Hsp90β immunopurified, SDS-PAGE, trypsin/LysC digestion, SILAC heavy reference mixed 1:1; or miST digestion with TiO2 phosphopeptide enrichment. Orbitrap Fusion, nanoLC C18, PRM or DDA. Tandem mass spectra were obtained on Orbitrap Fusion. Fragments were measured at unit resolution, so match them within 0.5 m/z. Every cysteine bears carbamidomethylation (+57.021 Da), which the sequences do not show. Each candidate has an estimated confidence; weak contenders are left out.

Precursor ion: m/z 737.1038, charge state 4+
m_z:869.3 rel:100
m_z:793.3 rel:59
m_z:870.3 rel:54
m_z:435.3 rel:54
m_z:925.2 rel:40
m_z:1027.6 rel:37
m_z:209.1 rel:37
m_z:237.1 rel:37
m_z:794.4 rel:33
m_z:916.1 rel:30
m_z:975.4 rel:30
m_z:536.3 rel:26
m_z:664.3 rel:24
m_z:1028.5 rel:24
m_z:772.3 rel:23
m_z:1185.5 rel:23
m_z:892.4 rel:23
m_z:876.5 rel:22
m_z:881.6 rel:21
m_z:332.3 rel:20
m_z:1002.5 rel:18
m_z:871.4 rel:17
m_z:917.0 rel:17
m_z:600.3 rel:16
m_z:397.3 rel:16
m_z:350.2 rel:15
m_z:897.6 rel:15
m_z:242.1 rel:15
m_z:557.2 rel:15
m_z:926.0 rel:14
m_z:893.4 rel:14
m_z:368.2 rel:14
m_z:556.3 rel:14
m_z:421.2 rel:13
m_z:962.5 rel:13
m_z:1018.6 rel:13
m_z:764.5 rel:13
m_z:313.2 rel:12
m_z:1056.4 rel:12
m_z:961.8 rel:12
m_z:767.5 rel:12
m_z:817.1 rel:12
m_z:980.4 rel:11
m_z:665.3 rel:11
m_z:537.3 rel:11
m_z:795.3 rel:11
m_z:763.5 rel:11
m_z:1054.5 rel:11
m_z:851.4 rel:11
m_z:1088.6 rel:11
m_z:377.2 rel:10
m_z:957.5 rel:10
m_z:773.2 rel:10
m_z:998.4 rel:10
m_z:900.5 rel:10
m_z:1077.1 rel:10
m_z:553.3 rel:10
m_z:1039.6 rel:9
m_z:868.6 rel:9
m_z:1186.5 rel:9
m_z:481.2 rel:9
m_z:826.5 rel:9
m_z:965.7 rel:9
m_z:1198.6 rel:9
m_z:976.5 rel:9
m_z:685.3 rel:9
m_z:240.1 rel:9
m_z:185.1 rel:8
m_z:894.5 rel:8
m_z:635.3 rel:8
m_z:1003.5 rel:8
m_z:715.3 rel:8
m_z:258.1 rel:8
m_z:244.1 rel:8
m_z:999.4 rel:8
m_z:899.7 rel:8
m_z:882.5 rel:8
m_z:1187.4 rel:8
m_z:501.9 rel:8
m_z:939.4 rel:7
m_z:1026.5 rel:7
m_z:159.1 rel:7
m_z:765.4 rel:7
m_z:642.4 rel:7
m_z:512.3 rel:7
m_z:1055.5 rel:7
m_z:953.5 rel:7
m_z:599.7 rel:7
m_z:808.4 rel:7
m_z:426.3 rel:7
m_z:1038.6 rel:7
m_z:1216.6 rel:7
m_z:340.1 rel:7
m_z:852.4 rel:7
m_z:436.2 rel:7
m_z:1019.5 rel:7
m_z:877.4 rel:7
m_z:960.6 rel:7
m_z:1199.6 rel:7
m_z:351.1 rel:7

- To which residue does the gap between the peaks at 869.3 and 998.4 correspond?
  A residue mass of 129.0, that of glutamate (E), matches the observed gap of 129.1.

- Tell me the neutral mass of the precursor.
  Multiplying (m/z − 1.00728) by 4 gives a neutral mass of 2944.386 Da.

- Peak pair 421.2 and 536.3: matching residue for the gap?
  Difference 115.1, in line with aspartate (D) (residue mass 115.0).

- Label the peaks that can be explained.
  242.1 (y2); 313.2 (y3); 556.3 (y5); 685.3 (y6); 772.3 (y7); 869.3 (y8); 435.3 (y8++); 998.4 (y9); 897.6 (y16++); 1027.6 (y18++); 1077.1 (y19++); 237.1 (b2); 350.2 (b3); 421.2 (b4); 536.3 (b5); 664.3 (b6); 793.3 (b7); 397.3 (b7++); 892.4 (b8); 767.5 (b13++); 817.1 (b14++); 881.6 (b15++); 925.2 (b16++); 851.4 (y8-H2O); 980.4 (y9-H2O); 916.1 (b16-H2O++); 209.1 (a2); 537.3 (b5 iso1); 665.3 (b6 iso1); 773.2 (y7 iso1); 794.4 (b7 iso1); 870.3 (y8 iso1); 893.4 (b8 iso1); 999.4 (y9 iso1)

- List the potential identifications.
  HVIADQEVMETNR[Label:13C(6)15N(4)]VESVEPSENEASK[Label:13C(6)15N(2)] 99%

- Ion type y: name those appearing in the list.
  y2, y3, y5, y6, y7, y8, y9, y16, y18 and y19.

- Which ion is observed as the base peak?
  m/z 869.3: y8, the last 8 residues (PSENEASK), charge 1+.

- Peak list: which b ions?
  b2, b3, b4, b5, b6, b7, b8, b13, b14, b15 and b16.

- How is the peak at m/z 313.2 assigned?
  At m/z 313.2: y3, corresponding to the last 3 residues (ASK), charge 1+.